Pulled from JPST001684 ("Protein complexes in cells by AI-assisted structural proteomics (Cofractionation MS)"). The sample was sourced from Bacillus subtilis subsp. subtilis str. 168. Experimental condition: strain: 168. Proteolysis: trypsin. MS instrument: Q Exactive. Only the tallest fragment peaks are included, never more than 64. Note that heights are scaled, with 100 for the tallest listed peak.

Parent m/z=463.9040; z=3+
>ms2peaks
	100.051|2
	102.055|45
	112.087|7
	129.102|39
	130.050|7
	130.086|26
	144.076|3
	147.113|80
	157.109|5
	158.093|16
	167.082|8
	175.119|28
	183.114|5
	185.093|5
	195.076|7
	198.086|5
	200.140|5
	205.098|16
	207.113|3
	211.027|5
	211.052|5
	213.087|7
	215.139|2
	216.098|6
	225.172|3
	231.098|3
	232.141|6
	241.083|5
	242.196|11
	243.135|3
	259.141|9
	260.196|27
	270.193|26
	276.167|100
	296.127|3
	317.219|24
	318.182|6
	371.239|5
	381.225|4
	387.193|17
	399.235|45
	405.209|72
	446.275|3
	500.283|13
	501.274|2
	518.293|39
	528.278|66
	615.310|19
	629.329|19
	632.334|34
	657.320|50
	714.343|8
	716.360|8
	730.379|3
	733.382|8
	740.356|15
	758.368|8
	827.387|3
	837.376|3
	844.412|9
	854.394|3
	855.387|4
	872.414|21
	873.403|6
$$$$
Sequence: RIEEETNLETR [firm]
Mods: none
Molecular formula: C56H96N18O23
Theoretical neutral mass: 1388.6896 Da
Precursor error: +0.4 ppm
Bond coverage: 9 of 10
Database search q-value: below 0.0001
Protein match: ATP-dependent 6-phosphofructokinase (pfkA, O34529)
Position in protein: 233-243
Species: Bacillus subtilis
Observed mass: 1388.690 Da
Order not fixed by the main ion series: R1-I2
Assigned peaks: immonium E 102.055, immonium R-NH3 112.087, y1-H2O 157.109, y1-NH3 158.093, y1 175.119, internal TN-H2O 198.086, internal ET-H2O 213.087, internal IE-CO 215.139, internal TN 216.098, internal ET 231.098, a2 242.196, internal IE 243.135, y2-NH3 259.141, b2 270.193, y2 276.167, a3 371.239, b3-H2O 381.225, b3 399.235, y3 405.209, y4-H2O 500.283, y4 518.293, b4 528.278, y5-NH3 615.310, a5 629.329, y5 632.334, b5 657.320, y6-NH3 716.360, y6 733.382, b6-H2O 740.356, b6 758.368, y7-H2O 844.412, b7-H2O 854.394, b7-NH3 855.387, b7 872.414